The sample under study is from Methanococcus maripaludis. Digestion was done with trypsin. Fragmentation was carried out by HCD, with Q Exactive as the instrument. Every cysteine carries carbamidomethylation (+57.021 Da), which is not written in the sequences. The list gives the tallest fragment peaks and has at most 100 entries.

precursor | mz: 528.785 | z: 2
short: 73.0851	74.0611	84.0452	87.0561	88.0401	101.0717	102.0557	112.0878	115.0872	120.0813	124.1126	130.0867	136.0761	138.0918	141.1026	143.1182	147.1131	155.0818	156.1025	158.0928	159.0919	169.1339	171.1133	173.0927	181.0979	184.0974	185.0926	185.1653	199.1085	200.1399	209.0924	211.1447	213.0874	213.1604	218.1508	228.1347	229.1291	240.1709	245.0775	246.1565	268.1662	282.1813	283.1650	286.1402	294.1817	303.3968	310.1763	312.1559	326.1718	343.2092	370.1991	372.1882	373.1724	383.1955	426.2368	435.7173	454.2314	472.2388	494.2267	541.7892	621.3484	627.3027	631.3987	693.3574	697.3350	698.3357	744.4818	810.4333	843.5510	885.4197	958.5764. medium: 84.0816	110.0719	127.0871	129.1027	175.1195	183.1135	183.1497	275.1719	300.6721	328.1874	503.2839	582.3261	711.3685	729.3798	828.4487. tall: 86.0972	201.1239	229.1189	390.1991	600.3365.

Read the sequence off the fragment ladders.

Precursor record: m/z 528.785 | charge 2+ | neutral mass 1055.555 Da.

Reading from the C-terminal end, the y series starts at water plus a proton (19.018):
y1 147.1131: +128.0953 = K
y2 218.1508: +71.0377 = A
y3 275.1719: +57.0211 = G
y4 390.1991: +115.0272 = a gap consistent with D
y5 503.2839: +113.0848 = L/I
y6 600.3365: +97.0526 = P
y7 729.3798: +129.0433 = E
y8 828.4487: +99.0689 = V
Going from the last y ion to the whole peptide (MH+): 228.11 = possibly D + L/I, or E + V (order not shown)

Here is the b series, read from the N-terminus and starting from a proton (1.007):
b2 229.1189: +228.1116 = possibly D + L/I, or E + V, or M + P (order not shown)
b3 328.1874: +99.0685 = V

Reading, N- to C-terminus: [gap 228.1116]VEPL[gap 115.0272]GAK (unresolved stretches are given as masses). L = Leu or Ile.

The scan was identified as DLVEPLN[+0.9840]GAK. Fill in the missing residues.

- DL: calculated 228.111, observed 228.1116
- N[+0.9840]: calculated 115.027, observed 115.0272
Peptide mass: 1055.550 Da (calculated).

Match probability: 0.99
Fragment matches: imm E-H2O at 84.0452 | imm K-NH3 at 84.0816 | imm L/I at 86.0972 | a1 at 88.0401 | imm E at 102.0557 | y1-H2O at 129.1027 | y1-NH3 at 130.0867 | y1 at 147.1131 | int(PL-CO) at 183.1497 | int(LV-CO) at 185.1653 | y2-H2O at 200.1399 | a2 at 201.1239 | int(PL) at 211.1447 | int(LV) at 213.1604 | y2 at 218.1508 | b2 at 229.1189 | y3 at 275.1719 | int(LN[+0.9840]G) at 286.1402 | y6^2 at 300.6721 | b3-H2O at 310.1763 | int(VEP) at 326.1718 | b3 at 328.1874 | y4-H2O at 372.1882 | y4-NH3 at 373.1724 | int(PLN[+0.9840]G) at 383.1955 | y4 at 390.1991 | int(PLN[+0.9840]GA) at 454.2314 | y5 at 503.2839 | y6 at 600.3365 | y7-H2O at 711.3685 | y7 at 729.3798 | y8-H2O at 810.4333 | y8 at 828.4487